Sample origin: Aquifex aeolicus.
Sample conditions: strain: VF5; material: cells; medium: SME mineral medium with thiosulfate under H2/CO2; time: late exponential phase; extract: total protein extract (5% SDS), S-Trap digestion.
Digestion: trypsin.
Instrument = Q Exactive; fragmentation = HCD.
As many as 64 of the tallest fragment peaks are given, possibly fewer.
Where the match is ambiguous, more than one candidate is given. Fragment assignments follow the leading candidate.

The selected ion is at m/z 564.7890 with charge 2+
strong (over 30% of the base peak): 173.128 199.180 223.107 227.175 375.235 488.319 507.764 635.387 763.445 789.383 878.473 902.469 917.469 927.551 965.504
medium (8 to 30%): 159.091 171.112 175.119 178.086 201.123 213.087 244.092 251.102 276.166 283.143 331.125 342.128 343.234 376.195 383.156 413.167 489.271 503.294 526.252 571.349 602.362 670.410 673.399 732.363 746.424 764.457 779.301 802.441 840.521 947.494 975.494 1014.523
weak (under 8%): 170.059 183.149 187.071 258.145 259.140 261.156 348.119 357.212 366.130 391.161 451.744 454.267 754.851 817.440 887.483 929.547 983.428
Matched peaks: y1 +R 175.119, y2 +T 276.166, y3 +V 375.235, y4 +I 488.319, y5 +F 635.387, y6 +Q 763.445, y7 +D 878.473, y8 +S 965.504, b2 +YS 251.102, b3 +D 366.130, y2-NH3 259.140, y6-NH3 746.424, y8-H2O 947.494, b3-H2O 348.119, a2 223.107, internal SDQ 331.125, internal DQF 391.161
Match: YSDQFIVTR
Assignment confidence: 99%
Molecular formula: C51H77N13O16
Precursor error: +2.1 ppm
Explained intensity: 33%
Bond coverage: 8 of 8
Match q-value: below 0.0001
Source protein: Large ribosomal subunit protein uL2 (rplB, O66434)
Position in protein: 290-298
Taxon: Aquifex aeolicus
Observed mass: 1127.563 Da
Residues whose order the peaks leave open: none